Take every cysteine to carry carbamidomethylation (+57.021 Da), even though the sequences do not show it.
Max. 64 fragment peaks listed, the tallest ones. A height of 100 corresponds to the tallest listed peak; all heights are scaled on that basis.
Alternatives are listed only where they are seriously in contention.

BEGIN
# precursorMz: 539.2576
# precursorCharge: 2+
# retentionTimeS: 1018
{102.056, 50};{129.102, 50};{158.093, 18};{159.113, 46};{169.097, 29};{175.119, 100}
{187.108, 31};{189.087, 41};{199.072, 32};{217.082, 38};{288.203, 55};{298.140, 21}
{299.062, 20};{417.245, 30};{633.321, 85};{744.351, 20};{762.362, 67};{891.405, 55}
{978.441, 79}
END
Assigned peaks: 102.056 Imm-E, 158.093 y1-NH3, 159.113 a2, 169.097 b2-H2O, 175.119 y1, 187.108 b2, 189.087 internal SE-CO, 199.072 internal SE-H2O, 217.082 internal SE, 288.203 y2, 298.140 b3-H2O, 417.245 y3, 633.321 y5, 744.351 y6-H2O, 762.362 y6, 891.405 y7, 978.441 y8
ID: VSEESEELR, very high, 99%
PTMs: none
Elemental formula: C43H72N12O20
Cleavages seen: 7 of 8
Organism: Mus musculus
Neutral mass: 1076.501 Da
Order not fixed by the main ion series: S5-E6

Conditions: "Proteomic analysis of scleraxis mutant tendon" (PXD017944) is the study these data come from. Taxonomy: Mus musculus. The sample: material: plantaris tendon; genotype: scleraxis mutant; treatment: mechanical overload; time: 14 days overload; extract: 4 M guanidine-HCl soluble fraction. Digestion of the proteins employed trypsin. The instrument in this experiment was Q Exactive.